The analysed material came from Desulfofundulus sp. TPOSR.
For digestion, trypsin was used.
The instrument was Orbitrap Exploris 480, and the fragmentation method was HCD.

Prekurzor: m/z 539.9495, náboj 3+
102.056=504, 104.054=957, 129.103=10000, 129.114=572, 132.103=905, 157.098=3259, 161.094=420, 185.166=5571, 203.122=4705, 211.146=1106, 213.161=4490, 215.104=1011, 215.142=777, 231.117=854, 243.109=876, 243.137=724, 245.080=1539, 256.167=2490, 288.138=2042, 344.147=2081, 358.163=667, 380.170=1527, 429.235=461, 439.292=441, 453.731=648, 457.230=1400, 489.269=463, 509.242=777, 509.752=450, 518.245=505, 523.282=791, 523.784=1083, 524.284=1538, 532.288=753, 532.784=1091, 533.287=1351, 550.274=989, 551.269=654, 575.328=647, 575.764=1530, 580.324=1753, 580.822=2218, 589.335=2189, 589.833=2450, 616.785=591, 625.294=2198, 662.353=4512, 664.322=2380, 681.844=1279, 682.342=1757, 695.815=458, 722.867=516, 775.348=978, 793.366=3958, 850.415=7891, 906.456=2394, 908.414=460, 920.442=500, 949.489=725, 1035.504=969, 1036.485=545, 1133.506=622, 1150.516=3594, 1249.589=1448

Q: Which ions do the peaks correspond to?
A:
* 243.109 = y_2 +HS
* 380.170 = y_3 +H
* 550.274 = y_5 +GL
* 664.322 = y_6 +N
* 793.366 = y_7 +E
* 906.456 = y_8 +I
* 453.731 = y_8++
* 1035.504 = y_9 +E
* 518.245 = y_9++
* 1150.516 = y_10 +D
* 575.764 = y_10++
* 1249.589 = y_11 +V
* 625.294 = y_11++
* 681.844 = y_12++ +L
* 157.098 = b_2 +GV
* 256.167 = b_3 +V
* 775.348 = y_7-H2O
* 509.242 = y_9-H2O++
* 1133.506 = y_10-NH3
* 616.785 = y_11-NH3++
* 722.867 = y_13-NH3++
* 129.103 = a_2
* 344.147 = int. VDE
* 358.163 = int. DEI
* 457.230 = int. LVDE
* 102.056 = imm. E
* 682.342 = y_12++ 13C

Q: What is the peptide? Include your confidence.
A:
* GVVLVDEIENGLHHS, 99%

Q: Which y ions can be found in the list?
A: y2, y3, y5, y6, y7, y8, y9, y10, y11 and y12.

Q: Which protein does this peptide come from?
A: AAA family ATPase (GFC01_00425, A0A6N7IMD9, Desulfofundulus thermobenzoicus), residues 272 to 286.